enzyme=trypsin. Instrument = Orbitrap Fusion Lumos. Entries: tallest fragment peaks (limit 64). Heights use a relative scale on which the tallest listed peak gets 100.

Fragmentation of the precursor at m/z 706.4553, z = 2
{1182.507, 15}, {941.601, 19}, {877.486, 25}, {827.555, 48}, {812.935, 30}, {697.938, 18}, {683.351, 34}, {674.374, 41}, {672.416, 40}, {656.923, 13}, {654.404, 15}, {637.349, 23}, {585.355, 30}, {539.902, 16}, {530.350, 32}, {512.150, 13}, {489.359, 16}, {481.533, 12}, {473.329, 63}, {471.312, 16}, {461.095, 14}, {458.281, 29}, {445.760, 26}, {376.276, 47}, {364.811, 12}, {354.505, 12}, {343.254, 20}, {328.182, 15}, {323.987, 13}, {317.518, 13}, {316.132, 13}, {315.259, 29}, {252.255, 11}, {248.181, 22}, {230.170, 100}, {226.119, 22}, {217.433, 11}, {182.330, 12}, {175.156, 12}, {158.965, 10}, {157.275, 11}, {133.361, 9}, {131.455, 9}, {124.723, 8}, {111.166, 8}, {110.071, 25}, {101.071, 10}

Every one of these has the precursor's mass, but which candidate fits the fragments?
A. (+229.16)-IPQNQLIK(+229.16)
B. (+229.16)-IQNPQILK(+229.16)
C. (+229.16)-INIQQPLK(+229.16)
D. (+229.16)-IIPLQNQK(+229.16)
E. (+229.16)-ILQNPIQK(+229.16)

B, (+229.16)-IQNPQILK(+229.16). Matched b and y ions: 3 for A, 7 for B, 3 for C, 2 for D and 2 for E.

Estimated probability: 0.98
Annotation: intact tag = 230.170, y5 = 827.555, y1 = 376.276, b3 = 585.355, a1 = 315.259, b1 = 343.254, y6 = 941.601, p-NH3 2+ = 697.938, b2 = 471.312, y2 = 489.359, imm(Q) = 101.071